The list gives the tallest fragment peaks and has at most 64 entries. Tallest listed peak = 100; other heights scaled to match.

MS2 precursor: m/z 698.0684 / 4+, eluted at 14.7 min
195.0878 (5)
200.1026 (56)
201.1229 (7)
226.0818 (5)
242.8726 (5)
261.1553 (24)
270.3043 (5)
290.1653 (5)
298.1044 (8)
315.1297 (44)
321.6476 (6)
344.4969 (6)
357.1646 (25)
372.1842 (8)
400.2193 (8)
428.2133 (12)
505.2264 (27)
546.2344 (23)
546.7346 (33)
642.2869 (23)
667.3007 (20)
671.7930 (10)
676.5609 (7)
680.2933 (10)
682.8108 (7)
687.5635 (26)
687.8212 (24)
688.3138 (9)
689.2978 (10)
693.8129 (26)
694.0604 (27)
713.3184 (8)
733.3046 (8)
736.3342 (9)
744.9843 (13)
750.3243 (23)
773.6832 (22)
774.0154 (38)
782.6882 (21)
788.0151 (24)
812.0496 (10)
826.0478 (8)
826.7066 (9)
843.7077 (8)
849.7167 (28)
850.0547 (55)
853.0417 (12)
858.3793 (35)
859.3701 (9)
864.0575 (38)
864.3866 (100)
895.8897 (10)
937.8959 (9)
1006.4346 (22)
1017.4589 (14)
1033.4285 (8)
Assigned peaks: 261.1553 = y2, 505.2264 = y4, 642.2869 = y5, 321.6476 = y5^2+, 713.3184 = y6, 357.1646 = y6^2+, 750.3243 = y19^3+, 788.0151 = y20^3+, 864.0575 = y22^3+, 200.1026 = b2, 315.1297 = b3, 428.2133 = b4, 843.7077 = b22^3+, 372.1842 = y3-H2O, 298.1044 = b3-NH3, 736.3342 = b13-NH3^2+, 400.2193 = a4, 693.8129 = parent-NH3^4+, 694.0604 = parent-NH3^4+ M+1, 864.3866 = y22^3+ M+1
Interpretation: AQDIIGHHQ(deam)SEDRETSDRAHDENK (likely); alternatively AQDIIGHHQSEDRETSDRAHDENK via the M+1 peak (unlikely)
Precursor neutral mass: 2788.244 Da

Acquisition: Sample species: Homo sapiens. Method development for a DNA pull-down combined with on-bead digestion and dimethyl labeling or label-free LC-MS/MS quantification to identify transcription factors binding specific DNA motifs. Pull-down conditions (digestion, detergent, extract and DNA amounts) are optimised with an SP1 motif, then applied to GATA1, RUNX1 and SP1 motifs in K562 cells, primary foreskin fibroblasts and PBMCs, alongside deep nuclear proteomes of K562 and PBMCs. Sample conditions: material: peripheral blood mononuclear cell nuclear extract; treatment: none (nuclear proteome); extract: nuclear extract, FASP digest; method: label-free, SAX fractionation; fraction: SAX pH 6. The digestion used trypsin. The technique used to fragment the peptides was HCD.